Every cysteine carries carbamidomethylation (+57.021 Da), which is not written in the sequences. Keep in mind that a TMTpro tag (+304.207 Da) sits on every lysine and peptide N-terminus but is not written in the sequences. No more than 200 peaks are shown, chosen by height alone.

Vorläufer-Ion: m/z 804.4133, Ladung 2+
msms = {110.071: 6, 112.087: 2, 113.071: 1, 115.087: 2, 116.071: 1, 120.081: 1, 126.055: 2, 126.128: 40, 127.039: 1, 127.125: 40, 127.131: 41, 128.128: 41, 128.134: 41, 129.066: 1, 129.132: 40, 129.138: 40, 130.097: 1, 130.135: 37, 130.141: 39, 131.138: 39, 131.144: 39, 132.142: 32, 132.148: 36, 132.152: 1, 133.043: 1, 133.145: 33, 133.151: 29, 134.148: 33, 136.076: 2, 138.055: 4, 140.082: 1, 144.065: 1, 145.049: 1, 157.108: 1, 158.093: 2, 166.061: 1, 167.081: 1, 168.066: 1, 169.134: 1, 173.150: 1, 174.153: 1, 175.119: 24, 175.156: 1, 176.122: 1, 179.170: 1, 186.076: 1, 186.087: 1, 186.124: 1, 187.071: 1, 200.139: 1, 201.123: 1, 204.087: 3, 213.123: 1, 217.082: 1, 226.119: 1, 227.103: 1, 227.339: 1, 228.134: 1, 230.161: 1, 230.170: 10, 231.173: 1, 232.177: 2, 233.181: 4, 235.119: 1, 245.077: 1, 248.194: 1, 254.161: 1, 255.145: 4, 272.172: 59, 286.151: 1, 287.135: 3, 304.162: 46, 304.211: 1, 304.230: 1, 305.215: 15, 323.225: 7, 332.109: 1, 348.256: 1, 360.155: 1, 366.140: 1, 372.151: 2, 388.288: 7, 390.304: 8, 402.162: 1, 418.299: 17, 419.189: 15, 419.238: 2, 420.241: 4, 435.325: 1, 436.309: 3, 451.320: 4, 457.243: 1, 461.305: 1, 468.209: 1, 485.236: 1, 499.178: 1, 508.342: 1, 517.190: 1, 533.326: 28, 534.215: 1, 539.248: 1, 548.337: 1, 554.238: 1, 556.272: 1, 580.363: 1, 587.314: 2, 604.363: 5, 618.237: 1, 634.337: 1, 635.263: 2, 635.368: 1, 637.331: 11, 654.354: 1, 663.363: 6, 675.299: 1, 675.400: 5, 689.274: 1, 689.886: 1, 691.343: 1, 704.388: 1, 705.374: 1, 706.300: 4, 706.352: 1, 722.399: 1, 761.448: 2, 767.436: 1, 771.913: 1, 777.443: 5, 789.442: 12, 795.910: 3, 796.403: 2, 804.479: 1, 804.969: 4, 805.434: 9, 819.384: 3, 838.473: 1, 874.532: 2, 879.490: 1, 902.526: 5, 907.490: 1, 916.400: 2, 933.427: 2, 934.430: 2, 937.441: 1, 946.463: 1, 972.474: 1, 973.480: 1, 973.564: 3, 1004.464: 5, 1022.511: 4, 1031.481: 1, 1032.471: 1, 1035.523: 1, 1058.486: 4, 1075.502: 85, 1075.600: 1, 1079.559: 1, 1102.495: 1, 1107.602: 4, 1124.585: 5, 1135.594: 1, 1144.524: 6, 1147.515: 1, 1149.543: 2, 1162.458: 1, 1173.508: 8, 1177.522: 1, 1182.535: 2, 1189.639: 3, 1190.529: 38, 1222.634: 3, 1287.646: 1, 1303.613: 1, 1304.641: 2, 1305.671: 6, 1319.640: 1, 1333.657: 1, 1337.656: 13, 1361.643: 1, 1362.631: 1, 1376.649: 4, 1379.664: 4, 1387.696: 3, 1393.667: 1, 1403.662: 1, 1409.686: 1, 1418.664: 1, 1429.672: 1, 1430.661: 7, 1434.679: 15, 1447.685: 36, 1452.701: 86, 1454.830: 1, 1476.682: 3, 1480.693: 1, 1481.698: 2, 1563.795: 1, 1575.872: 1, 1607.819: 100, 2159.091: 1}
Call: IN(+0.98)AANIATDDER
Est. probability: 0.99
Alternative assignments: -
PTMs: deamidation on N2
Elemental formula: C60[13C]7H111N17[15N]2O26
Calculated monoisotopic mass: 1606.8123 Da
Matched intensity: 70%
Bond coverage: 11 of 11
Source protein: Sodium/potassium-transporting ATPase subunit beta-2 (Atp1b2, P13638)
Neutral mass: 1606.812 Da
Order not fixed by the main ion series: none
Ions assigned: 175.119 (y1), 304.162 (y2), 419.189 (y3), 534.215 (y4), 635.263 (y5), 706.300 (y6), 819.384 (y7), 933.427 (y8), 1004.464 (y9), 1075.502 (y10), 1190.529 (y11), 418.299 (b1), 533.326 (b2), 604.363 (b3), 675.400 (b4), 789.442 (b5), 902.526 (b6), 973.564 (b7), 1189.639 (b9), 157.108 (y1-H2O), 158.093 (y1-NH3), 286.151 (y2-H2O), 287.135 (y2-NH3), 402.162 (y3-NH3), 517.190 (y4-NH3), 618.237 (y5-NH3), 689.274 (y6-NH3), 916.400 (y8-NH3), 1173.508 (y11-NH3), 1287.646 (b10-NH3), 390.304 (a1), 761.448 (a5), 874.532 (a6), 1607.819 (parent), 186.087 (int. AN), 187.071 (int. N(+0.98)A), 200.139 (int. NI-CO), 217.082 (int. TD), 228.134 (int. NI), 245.077 (int. DE), 332.109 (int. TDD), 372.151 (int. N(+0.98)AAN), 112.087 (imm R-NH3), 305.215 (tag ion), 126.128 (reporter ion), 127.125 (reporter ion), 127.131 (reporter ion), 128.128 (reporter ion), 128.134 (reporter ion), 129.132 (reporter ion), 129.138 (reporter ion), 130.135 (reporter ion), 130.141 (reporter ion), 131.138 (reporter ion), 131.144 (reporter ion), 132.142 (reporter ion), 132.148 (reporter ion), 132.152 (reporter ion), 133.145 (reporter ion), 133.151 (reporter ion), 134.148 (reporter ion), 176.122 (y1 isotope), 934.430 (y8 isotope)

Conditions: Species: Rattus norvegicus. Conditions of this sample: material: hippocampus; time: young adult (8 weeks old at start); tmt mix: ethanol gavage and water gavage rats; fraction: 11. Digestion was done with trypsin. Acquisition instrument: Q Exactive HF.